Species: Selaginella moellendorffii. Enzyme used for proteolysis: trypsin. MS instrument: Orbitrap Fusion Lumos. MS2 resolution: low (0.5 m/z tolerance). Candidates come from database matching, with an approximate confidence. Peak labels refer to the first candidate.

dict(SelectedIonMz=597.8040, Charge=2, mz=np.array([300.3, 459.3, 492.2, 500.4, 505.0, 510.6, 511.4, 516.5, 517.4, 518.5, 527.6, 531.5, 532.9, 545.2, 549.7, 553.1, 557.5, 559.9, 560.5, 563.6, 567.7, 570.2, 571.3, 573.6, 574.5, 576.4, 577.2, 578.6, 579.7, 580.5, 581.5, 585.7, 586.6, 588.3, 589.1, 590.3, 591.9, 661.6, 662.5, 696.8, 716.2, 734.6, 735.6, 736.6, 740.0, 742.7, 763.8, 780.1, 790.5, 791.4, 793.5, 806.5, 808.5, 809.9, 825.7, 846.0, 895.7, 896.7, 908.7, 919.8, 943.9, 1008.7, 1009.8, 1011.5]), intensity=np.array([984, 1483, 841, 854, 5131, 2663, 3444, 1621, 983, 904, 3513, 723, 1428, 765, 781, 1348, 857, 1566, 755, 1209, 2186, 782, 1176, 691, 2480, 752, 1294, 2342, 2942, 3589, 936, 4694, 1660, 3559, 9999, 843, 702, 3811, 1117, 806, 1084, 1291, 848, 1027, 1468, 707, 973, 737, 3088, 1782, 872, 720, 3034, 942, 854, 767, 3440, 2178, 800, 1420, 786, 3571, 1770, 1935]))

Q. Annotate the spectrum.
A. {"b3+": 300.3, "y4+": 459.3, "y9++": 505.0, "b5-H2O+": 516.5, "y5+": 574.5, "prec-H2O++": 589.1, "y6+": 661.6, "y6+ isotope": 662.5, "b7+": 736.6, "y7+": 808.5, "y8+": 895.7, "y8+ isotope": 896.7, "y9+": 1008.7, "y9+ isotope": 1009.8}

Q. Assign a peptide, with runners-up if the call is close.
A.
1. SVLSFSDPQSK	almost certain, 99%

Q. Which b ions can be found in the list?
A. b3 and b7.

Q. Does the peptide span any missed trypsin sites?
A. None present.

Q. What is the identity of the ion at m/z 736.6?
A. The ion observed at m/z 736.6 is b7+. It represents the first 7 residues (SVLSFSD), charge 1+.

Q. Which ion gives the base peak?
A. m/z 589.1 is due to prec-H2O++, that is, the whole peptide after loss of water.